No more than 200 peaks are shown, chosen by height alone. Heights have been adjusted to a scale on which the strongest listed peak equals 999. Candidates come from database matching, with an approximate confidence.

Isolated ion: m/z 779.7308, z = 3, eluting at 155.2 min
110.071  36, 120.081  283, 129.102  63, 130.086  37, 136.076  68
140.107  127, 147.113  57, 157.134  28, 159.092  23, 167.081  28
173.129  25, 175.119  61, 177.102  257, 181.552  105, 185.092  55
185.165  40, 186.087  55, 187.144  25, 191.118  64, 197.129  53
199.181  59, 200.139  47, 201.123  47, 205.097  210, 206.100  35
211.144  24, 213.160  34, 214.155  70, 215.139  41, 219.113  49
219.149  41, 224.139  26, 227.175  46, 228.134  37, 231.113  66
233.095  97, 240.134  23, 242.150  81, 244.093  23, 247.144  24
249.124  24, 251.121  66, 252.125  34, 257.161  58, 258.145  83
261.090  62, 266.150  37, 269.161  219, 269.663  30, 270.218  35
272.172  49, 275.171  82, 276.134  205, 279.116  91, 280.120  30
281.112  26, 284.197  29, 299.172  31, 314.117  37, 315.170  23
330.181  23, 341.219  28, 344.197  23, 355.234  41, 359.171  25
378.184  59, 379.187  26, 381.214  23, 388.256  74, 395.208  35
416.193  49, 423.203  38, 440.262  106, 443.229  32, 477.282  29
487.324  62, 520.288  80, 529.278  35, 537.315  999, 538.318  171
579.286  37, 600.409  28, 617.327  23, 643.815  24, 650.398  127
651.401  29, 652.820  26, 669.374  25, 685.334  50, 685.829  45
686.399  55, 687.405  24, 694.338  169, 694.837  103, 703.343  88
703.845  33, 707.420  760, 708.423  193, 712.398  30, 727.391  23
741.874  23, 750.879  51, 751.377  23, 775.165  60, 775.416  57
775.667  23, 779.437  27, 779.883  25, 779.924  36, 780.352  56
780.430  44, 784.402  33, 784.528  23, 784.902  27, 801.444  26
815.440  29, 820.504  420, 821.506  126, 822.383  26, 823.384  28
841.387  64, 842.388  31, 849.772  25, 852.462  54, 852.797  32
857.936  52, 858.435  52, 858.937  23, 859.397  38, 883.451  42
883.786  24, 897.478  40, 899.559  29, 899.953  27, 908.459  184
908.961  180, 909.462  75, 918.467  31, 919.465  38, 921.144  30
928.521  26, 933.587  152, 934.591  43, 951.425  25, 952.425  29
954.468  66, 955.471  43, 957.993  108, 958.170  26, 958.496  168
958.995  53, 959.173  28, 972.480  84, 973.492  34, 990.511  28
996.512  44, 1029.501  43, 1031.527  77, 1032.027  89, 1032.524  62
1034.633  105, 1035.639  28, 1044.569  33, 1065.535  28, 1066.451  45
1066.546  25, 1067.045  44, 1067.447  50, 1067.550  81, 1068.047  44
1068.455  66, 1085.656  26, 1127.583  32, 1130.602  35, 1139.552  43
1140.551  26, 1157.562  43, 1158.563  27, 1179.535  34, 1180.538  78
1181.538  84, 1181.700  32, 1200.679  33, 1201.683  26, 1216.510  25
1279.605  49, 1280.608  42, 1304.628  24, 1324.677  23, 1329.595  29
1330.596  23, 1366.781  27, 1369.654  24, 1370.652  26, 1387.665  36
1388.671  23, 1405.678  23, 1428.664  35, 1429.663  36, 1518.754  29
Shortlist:
- GFAFVTFDDHDSVDK(+56.03)IVIQK, 80%
Neutral mass: 2336.171 Da
Peak identities: [(120.081, "imm(F)"), (177.102, "a2"), (205.097, "b2"), (276.134, "b3"), (908.459, "y15^2"), (908.961, "y15^2 iso1"), (958.496, "y16^2 iso1"), (957.993, "y16^2"), (1032.027, "y17^2 iso1"), (258.145, "y2-17"), (275.171, "y2"), (1067.550, "y18^2 iso1"), (1031.527, "y17^2"), (909.462, "y15^2 iso2"), (388.256, "y3"), (129.102, "y1-18"), (487.324, "y4"), (1032.524, "y17^2 iso2"), (257.161, "y2-18"), (147.113, "y1"), (958.995, "y16^2 iso2"), (858.435, "y14^2 iso1"), (857.936, "y14^2"), (1067.045, "y18^2"), (1068.047, "y18^2 iso2"), (423.203, "b4"), (130.086, "y1-17"), (110.071, "imm(H)"), (395.208, "a4"), (206.100, "b2 iso1"), (784.402, "y13^2"), (1200.679, "y10"), (899.559, "y7"), (341.219, "int. VIQ"), (600.409, "y5"), (899.953, "y15-17^2"), (784.902, "y13^2 iso1"), (1201.683, "y10 iso1"), (1085.656, "y9"), (669.374, "y11^2"), (784.528, "y6"), (858.937, "y14^2 iso2")]

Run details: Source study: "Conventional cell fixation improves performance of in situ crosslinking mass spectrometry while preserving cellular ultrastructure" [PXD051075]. The study covers Escherichia coli and Homo sapiens. Experimental condition: strain: A549; material: cells; treatment: 4% formaldehyde fixation; dose: 1 mM labeling reagent; time: 30 min labeling; medium: Ham's F-12K with 10% FBS. Protease used: trypsin. Recorded with HCD fragmentation (instrument: Orbitrap Eclipse).